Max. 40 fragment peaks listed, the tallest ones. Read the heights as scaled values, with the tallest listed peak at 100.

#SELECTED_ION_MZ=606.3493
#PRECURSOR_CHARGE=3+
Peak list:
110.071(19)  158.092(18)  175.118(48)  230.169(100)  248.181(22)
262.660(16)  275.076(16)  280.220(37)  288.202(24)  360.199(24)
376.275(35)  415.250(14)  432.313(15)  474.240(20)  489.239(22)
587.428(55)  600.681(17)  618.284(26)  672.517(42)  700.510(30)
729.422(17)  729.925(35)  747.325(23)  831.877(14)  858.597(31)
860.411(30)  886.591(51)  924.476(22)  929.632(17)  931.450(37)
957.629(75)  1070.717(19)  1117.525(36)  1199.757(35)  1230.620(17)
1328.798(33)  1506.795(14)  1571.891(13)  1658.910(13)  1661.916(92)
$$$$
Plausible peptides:
  [TMT6plex]-K[TMT6plex]IWALEEENAR (prob. 99%)
Modified residues: a TMT 6/10/11-plex tag on the N-terminus and a TMT 6/10/11-plex tag on K1 | Theoretical neutral mass: 1816.0249 Da | Bonds covered: 10 of 10 | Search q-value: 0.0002 | Precursor neutral mass: 1816.026 Da | Stretches of unproven order: none
Peak annotations:
y1 175.12
y3 360.20
y4 489.24
y5 618.28
y6 747.33
y7 860.41
y8 931.45
y9 1117.53
y10 1230.62
b1 587.43
b2 700.51
b3 886.59
b4 957.63
b5 1070.72
b6 1199.76
b7 1328.80
b8²⁺ 729.42
b9 1571.89
y1-NH3 158.09
a2 672.52
a3 858.60
a4 929.63
precursor-NH3³⁺ 600.68
tag ion 230.17

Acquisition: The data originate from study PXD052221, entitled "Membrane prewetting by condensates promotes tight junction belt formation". Sample organism: Canis lupus familiaris. Experimental condition: strain: MDCK-II. The digest was prepared with trypsin. Acquisition was done on Orbitrap Fusion Lumos.